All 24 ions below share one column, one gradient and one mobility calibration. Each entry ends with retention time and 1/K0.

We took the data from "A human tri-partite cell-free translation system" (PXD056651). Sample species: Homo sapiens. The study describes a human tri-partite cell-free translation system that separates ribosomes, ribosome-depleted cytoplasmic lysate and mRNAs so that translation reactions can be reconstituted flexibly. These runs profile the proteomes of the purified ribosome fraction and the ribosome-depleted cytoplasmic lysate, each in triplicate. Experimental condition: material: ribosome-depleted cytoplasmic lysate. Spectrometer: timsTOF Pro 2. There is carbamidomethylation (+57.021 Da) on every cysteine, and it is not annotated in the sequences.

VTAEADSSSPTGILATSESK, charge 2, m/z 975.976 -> 1/K0 1.131, RT 53.3 min
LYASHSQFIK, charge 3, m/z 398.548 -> 1/K0 0.748, RT 31.2 min
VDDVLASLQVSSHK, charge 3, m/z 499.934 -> 1/K0 0.805, RT 61.7 min
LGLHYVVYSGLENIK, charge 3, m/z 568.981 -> 1/K0 0.855, RT 75.8 min
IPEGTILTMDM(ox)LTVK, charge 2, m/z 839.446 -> 1/K0 1.106, RT 87.5 min
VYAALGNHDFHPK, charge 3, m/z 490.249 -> 1/K0 0.790, RT 33.7 min
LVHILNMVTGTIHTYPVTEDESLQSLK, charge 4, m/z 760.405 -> 1/K0 1.021, RT 91.1 min
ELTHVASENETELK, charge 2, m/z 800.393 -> 1/K0 1.038, RT 31.4 min
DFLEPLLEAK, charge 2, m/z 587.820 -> 1/K0 0.901, RT 92.7 min
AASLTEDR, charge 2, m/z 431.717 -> 1/K0 0.759, RT 13.7 min
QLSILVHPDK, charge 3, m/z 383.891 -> 1/K0 0.736, RT 47.8 min
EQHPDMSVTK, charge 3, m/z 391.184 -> 1/K0 0.752, RT 16.1 min
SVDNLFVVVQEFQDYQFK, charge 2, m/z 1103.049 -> 1/K0 1.211, RT 104.9 min
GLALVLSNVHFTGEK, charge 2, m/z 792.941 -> 1/K0 1.090, RT 78.7 min
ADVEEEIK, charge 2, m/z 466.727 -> 1/K0 0.797, RT 25.7 min
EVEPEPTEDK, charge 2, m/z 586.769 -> 1/K0 0.864, RT 17.5 min
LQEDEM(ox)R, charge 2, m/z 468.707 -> 1/K0 0.784, RT 9.4 min
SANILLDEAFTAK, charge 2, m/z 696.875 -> 1/K0 1.002, RT 81.0 min
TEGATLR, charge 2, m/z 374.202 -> 1/K0 0.725, RT 12.1 min
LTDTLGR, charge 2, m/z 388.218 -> 1/K0 0.738, RT 23.0 min
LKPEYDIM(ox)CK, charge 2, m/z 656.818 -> 1/K0 0.960, RT 30.8 min
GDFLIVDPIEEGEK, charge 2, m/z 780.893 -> 1/K0 1.015, RT 87.8 min
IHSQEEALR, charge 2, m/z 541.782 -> 1/K0 0.864, RT 12.6 min
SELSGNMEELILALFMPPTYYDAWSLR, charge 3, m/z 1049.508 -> 1/K0 1.081, RT 106.7 min